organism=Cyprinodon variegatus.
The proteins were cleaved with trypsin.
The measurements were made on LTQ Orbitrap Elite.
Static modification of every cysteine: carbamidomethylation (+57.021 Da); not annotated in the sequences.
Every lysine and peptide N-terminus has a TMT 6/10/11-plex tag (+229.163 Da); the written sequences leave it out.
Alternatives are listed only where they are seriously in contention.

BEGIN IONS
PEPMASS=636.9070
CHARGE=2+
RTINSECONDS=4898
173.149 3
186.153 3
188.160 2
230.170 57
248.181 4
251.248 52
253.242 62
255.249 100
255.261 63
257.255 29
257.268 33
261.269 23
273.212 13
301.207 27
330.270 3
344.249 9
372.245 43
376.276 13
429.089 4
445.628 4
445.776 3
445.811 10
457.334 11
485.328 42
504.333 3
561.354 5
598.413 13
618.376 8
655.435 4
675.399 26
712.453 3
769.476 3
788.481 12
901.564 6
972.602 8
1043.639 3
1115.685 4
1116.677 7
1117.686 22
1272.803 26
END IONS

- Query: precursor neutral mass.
  The value is 1271.799 Da, the product of (m/z − 1.00728) and 2.

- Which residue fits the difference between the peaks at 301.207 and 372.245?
  A residue mass of 71.037, that of alanine (A), matches the observed gap of 71.038.

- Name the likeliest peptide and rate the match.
  1) AALIGGGQK | 0.99

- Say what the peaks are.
  - y1, 376.276
- y2, 504.333
- y3, 561.354
- y4, 618.376
- y5, 675.399
- y6, 788.481
- y7, 901.564
- y8, 972.602
- b1, 301.207
- b2, 372.245
- b3, 485.328
- b4, 598.413
- b5, 655.435
- b6, 712.453
- b7, 769.476
- a1, 273.212
- a2, 344.249
- a3, 457.334
- precursor, 1272.803
- cleaved tag, 230.170

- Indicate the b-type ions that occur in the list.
  b1, b2, b3, b4, b5, b6 and b7.

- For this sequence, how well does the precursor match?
  Calc. m/z 636.9056, error +2.1 ppm.